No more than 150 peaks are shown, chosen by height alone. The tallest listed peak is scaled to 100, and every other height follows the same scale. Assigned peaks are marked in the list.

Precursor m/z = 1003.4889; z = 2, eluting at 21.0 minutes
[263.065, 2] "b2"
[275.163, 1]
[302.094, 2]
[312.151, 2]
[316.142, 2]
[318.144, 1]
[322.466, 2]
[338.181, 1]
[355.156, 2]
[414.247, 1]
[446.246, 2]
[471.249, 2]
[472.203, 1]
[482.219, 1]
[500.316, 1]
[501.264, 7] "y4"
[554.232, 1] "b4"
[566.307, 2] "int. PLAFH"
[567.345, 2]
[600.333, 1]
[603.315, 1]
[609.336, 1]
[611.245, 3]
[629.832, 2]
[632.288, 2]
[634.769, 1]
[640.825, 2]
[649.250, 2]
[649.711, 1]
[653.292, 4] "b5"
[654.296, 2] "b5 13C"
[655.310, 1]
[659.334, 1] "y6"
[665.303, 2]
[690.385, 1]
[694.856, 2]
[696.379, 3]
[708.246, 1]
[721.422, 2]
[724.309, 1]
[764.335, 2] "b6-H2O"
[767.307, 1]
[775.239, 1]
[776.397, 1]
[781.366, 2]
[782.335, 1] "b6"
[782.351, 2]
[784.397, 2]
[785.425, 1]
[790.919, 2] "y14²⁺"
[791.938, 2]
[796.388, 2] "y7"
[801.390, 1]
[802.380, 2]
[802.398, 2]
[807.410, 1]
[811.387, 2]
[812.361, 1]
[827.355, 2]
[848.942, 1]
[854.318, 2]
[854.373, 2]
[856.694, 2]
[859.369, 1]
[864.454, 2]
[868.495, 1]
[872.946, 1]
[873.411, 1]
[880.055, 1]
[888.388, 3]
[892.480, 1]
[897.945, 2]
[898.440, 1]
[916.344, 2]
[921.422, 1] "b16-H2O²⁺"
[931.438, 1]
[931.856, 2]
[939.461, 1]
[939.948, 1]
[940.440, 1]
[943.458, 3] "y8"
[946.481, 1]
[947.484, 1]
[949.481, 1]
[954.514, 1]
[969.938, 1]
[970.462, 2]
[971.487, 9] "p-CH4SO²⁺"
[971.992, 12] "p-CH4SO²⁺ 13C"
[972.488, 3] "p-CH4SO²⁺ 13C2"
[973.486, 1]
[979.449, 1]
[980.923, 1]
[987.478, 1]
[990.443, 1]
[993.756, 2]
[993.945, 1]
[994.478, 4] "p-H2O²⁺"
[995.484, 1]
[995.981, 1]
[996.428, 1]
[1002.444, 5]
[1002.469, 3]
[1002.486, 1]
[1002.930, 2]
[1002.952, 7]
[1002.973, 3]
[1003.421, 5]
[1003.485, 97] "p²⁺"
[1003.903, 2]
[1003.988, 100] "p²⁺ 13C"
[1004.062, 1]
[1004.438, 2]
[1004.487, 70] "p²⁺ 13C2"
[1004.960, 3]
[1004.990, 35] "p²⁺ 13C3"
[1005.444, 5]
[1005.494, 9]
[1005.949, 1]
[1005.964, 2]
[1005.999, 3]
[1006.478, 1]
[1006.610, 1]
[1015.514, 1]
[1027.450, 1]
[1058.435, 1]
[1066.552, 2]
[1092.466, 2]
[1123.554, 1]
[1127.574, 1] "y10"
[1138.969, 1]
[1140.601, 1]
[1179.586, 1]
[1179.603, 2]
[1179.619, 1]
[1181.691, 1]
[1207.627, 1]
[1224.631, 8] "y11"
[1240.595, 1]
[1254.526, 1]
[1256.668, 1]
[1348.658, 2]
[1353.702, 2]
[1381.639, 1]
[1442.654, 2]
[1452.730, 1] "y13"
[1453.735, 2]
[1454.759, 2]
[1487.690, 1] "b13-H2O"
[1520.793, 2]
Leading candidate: DM(ox)YKVEPLAFHGTPEQK
Match confidence: very high
Competing matches: none
Modified residues: oxidation on M2 | Formula: C90H136N22O28S | Backbone bonds with an ion: 10 of 16 | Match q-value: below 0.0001 | From protein: Beta-hexosaminidase subunit alpha (Hexa, P29416) | Residues: 432-448 | Organism: Mus musculus | Measured neutral mass: 2004.963 Da | Order not shown by the fragments: D1-M2, L8-A9, G12-T13, P14-K17

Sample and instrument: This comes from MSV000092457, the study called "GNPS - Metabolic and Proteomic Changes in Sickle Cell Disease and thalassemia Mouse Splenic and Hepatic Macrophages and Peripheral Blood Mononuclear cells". Taxonomy: Mus musculus. Recorded for this sample: material: spleen macrophages; health: beta-thalassemia; genotype: Hbbth3/+ (heterozygous beta1/beta2 globin deletion). The digest was prepared with trypsin. Run on timsTOF Pro 2.